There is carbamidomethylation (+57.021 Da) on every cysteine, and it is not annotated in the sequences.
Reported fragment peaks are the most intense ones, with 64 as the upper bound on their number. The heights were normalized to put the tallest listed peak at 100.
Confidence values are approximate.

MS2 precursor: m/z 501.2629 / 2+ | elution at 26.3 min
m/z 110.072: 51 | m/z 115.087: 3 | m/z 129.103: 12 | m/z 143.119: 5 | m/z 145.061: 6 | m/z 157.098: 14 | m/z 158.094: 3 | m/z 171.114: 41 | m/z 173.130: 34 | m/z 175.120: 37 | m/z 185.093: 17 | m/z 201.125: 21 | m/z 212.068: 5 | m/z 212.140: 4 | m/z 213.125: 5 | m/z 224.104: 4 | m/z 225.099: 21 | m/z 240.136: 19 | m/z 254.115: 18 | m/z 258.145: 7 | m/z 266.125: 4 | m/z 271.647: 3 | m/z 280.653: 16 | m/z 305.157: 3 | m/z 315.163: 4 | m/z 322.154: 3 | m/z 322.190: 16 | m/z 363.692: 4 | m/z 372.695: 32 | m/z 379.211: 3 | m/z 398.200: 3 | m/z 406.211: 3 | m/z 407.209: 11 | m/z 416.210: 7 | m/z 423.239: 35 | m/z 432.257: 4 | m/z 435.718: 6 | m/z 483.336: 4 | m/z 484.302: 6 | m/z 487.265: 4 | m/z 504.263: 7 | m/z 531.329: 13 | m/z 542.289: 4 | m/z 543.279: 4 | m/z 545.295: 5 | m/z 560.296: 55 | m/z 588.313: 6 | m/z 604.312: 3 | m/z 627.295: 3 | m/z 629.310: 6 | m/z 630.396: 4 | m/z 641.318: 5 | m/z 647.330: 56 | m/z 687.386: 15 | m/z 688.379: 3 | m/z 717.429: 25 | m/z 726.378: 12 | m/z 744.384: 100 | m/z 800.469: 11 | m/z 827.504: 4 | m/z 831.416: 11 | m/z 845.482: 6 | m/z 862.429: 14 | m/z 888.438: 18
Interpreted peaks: 175.120 [y1+ +R], 322.190 [y2+ +F], 423.239 [y3+ +T], 560.296 [y4+ +H], 280.653 [y4++], 647.330 [y5+ +S], 744.384 [y6+ +P], 372.695 [y6++], 831.416 [y7+ +S], 416.210 [y7++], 888.438 [y8+ +G], 171.114 [b2+ +LG], 258.145 [b3+ +S], 158.094 [y1-NH3+], 406.211 [y3-NH3+], 542.289 [y4-H2O+], 271.647 [y4-H2O++], 315.163 [y5-H2O++], 726.378 [y6-H2O+], 363.692 [y6-H2O++], 407.209 [y7-H2O++], 435.718 [y8-H2O++], 240.136 [b3-H2O+], 143.119 [a2+], 145.061 [int GS], 157.098 [int SP-CO], 185.093 [int SP], 225.099 [int SH], 322.154 [int PSH], 110.072 [imm(H)]
Peptide matches:
- LGSPSHTFR | secure, 99%
Modifications: none; Chemical formula: C44H68N14O13; Monoisotopic mass: 1000.5090 Da; Precursor mass error: +2.2 ppm; Intensity explained: 70%; Cleavages seen: 8 of 8; Protein: Protein FMC1 homolog (FMC1, Q96HJ9); Taxon: Homo sapiens; Observed mass: 1000.511 Da

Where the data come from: Sample from Homo sapiens. Fragmentation type: HCD.